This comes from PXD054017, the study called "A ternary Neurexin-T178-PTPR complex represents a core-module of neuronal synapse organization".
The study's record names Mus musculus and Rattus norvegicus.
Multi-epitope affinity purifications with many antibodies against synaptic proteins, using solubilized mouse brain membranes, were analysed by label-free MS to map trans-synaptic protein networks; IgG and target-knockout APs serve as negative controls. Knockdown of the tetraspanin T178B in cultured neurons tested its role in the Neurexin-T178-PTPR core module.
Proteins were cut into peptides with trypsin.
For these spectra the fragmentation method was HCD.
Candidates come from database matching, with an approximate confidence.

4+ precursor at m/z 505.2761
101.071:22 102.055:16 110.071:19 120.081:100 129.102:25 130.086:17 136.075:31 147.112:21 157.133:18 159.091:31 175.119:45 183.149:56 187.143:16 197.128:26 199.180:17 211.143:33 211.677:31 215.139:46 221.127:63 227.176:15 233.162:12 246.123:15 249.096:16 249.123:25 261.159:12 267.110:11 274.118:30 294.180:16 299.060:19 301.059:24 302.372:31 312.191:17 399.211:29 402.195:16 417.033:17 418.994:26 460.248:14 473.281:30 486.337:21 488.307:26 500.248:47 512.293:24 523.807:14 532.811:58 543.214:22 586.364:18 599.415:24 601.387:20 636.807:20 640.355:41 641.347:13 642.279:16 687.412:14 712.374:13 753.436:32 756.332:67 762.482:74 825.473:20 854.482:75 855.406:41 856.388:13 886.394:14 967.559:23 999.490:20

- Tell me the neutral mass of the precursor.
  It is 2017.075 Da, since (m/z − 1.00728) × 4 gives that value.

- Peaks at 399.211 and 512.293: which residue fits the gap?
  Peak-to-peak difference 113.082; matches leucine or isoleucine (L/I), residue mass 113.084.

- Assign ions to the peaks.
  175.119	y1
399.211	y3
512.293	y4
640.355	y5
753.436	y6
854.482	y7
967.559	y8
532.811	y9 2+
267.110	b2
543.214	b4
642.279	b5
756.332	b6
855.406	b7
523.807	y9-H2O 2+
249.096	b2-H2O
102.055	a1
294.180	int PLT-H2O
312.191	int PLT
101.071	imm(Q)
110.071	imm(H)
120.081	imm(F)

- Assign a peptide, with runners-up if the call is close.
  EHFEVNVVPLTIQLSHR
Estimated confidence: confident, 99%
Could also be: none found

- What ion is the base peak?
  It is imm(F) at m/z 120.081: the immonium ion of phenylalanine.

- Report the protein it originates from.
  Bridge-like lipid transfer protein family member 2 (Bltp2, Q5SYL3, Mus musculus), residues 2004 to 2020 (other genes whose proteins hold it: 3).